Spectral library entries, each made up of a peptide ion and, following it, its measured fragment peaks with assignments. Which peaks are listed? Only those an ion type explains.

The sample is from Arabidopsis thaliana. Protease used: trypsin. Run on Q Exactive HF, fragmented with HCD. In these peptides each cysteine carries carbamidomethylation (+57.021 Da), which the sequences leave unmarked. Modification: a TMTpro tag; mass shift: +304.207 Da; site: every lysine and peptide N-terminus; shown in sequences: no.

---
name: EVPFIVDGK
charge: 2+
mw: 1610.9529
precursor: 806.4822
Mz: [102.055, 120.081, 217.133, 245.128, 305.214, 358.212, 406.261, 434.256, 451.319, 505.329, 508.341, 533.325, 572.307, 623.367, 722.435, 749.454, 777.445, 835.519, 890.531]
int: [50, 119, 55, 121, 236, 100, 155, 999, 329, 193, 477, 575, 49, 223, 177, 62, 170, 79, 98]
ion: ["immonium E", "immonium F", "int(PF-CO)", "int(PF)", "tag ion", "int(PFI)", "a1", "b1", "y1", "a2", "y2", "b2", "int(PFIVD)", "y3", "y4", "a4", "b4", "y5", "b5"]
How sure: 99%